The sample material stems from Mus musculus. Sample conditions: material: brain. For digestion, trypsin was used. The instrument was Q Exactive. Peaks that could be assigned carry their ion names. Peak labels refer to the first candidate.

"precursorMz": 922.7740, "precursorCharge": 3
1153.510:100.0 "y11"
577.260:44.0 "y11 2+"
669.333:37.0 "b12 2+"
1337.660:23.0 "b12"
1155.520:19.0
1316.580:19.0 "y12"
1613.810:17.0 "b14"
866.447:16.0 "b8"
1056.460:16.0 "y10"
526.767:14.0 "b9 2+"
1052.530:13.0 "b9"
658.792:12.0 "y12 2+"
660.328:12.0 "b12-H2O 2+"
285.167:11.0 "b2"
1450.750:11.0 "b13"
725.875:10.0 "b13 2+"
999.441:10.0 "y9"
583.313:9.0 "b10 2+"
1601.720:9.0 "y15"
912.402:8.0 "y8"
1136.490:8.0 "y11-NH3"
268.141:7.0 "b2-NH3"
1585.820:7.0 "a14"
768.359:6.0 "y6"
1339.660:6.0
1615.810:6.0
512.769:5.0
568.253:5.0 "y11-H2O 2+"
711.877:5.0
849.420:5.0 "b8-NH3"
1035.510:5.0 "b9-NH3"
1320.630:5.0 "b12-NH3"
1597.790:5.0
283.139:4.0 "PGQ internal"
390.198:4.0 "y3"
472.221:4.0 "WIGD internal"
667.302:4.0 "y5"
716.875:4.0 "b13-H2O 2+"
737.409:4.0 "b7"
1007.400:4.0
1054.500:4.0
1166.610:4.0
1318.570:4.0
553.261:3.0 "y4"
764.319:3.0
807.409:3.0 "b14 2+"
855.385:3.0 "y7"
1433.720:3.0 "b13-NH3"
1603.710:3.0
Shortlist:
  QRPGQGLEWIGDIYPGSGSTNYNEK (high)
Modified residues: none | Calculated monoisotopic mass: 2765.3045 Da | Share of listed intensity explained: 87% | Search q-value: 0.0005 | Measured neutral mass: 2765.300 Da